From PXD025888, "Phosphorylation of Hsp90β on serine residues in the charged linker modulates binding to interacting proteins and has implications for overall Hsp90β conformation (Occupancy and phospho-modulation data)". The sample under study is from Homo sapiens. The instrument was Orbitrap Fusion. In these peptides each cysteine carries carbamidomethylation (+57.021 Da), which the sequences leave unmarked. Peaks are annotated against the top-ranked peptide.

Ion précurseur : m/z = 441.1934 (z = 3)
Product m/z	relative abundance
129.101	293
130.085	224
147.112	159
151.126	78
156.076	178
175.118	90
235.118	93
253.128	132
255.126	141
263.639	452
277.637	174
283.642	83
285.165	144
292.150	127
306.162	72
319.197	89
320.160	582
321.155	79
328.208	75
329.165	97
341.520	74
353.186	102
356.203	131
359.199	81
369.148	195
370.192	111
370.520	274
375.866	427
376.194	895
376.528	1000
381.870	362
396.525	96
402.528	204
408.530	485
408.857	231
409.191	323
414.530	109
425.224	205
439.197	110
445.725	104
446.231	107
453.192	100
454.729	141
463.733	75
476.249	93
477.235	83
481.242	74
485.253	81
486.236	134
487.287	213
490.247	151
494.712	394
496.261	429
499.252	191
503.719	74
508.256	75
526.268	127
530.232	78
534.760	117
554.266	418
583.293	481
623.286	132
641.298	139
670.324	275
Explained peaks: 156.08 = y1 | 235.12 = y2-H2O | 253.13 = y2 | 277.64 = b5-H3PO4++ | 285.17 = b2 | 292.15 = y5++ | 321.16 = b6-H3PO4++ | 328.21 = a3 | 356.20 = b3 | 408.53 = precursor-H3PO4+++ | 408.86 = precursor-H3PO4+++ M+1 | 409.19 = precursor-H3PO4+++ M+2 | 425.22 = b4-H3PO4 | 486.24 = b9-H3PO4++ | 496.26 = y4 | 534.76 = b10-H3PO4++ | 554.27 = b5-H3PO4 | 583.29 = y5 | 641.30 = b6-H3PO4 | 670.32 = y6
Assignment: RQAS[+79.9663]ESSSRPH, 98%
Modified residues: phosphorylation on S4
Error: +0.9 ppm
Matched intensity: 33%
Bond coverage: 7 of 10
Source protein: Uridine-cytidine kinase 2 (UCK2, Q9BZX2)
Organism: Homo sapiens
Order taken from the database: R1-Q2, S4-E5, S8-R9